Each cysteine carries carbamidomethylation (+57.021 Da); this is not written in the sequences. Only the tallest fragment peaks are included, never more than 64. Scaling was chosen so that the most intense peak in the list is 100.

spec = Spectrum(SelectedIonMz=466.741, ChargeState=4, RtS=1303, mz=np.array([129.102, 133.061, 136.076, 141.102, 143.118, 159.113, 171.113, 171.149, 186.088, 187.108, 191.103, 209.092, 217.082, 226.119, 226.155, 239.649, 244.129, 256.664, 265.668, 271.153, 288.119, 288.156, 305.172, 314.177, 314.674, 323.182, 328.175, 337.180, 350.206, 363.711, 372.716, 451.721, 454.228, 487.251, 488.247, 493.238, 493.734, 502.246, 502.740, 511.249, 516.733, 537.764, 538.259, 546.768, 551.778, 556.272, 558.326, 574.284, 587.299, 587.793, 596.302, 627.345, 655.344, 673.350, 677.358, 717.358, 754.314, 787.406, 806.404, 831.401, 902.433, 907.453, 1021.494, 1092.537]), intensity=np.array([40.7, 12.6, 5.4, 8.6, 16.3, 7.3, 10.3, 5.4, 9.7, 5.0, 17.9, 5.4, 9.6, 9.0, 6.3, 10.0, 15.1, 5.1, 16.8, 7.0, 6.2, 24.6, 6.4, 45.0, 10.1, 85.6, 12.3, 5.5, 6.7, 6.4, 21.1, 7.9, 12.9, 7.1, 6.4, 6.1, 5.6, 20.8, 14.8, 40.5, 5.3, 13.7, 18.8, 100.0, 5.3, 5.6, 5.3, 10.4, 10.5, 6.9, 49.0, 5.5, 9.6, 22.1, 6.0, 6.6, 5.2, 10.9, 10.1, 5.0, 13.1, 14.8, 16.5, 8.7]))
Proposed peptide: DKKDSVVANTERSKDTA, probability 0.99
Formula: C75H130N24O31 | Share of listed intensity explained: 56% | Cleavages seen: 10 of 16 | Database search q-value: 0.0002 | Precursor neutral mass: 1862.935 Da
Peak labels:
- 143.118: VA-CO internal
- 159.113: SV-CO internal
- 171.113: VA internal
- 186.088: AN internal
- 187.108: SV internal
- 191.103: y2
- 217.082: DT internal
- 226.119: b2-H2O
- 244.129: b2
- 288.119: y3-H2O
- 328.175: b6-H2O²⁺
- 337.180: b6²⁺
- 454.228: y8²⁺
- 487.251: b4
- 502.246: y9-H2O²⁺
- 502.740: y9-NH3²⁺
- 511.249: y9²⁺
- 537.764: y10-H2O²⁺
- 538.259: y10-NH3²⁺
- 546.768: y10²⁺
- 556.272: b5-H2O
- 574.284: b5
- 587.299: y11-H2O²⁺
- 587.793: y11-NH3²⁺
- 596.302: y11²⁺
- 655.344: b6-H2O
- 673.350: b6
- 677.358: y6
- 806.404: y7
- 907.453: y8
- 1021.494: y9
- 1092.537: y10

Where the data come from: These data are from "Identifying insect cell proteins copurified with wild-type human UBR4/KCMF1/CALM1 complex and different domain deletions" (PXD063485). In terms of species, the sample is from Trichoplusia ni. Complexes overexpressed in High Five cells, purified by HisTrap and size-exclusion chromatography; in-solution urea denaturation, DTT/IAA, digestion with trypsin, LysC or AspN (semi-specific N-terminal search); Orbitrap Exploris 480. The sample: strain: High Five cells; material: purified recombinant human UBR4/KCMF1/CALM1 complex with copurified insect proteins; extract: HisTrap affinity and size-exclusion purification. Digestion: Asp-N. Precursors were fragmented using HCD; instrument: Orbitrap Exploris 480.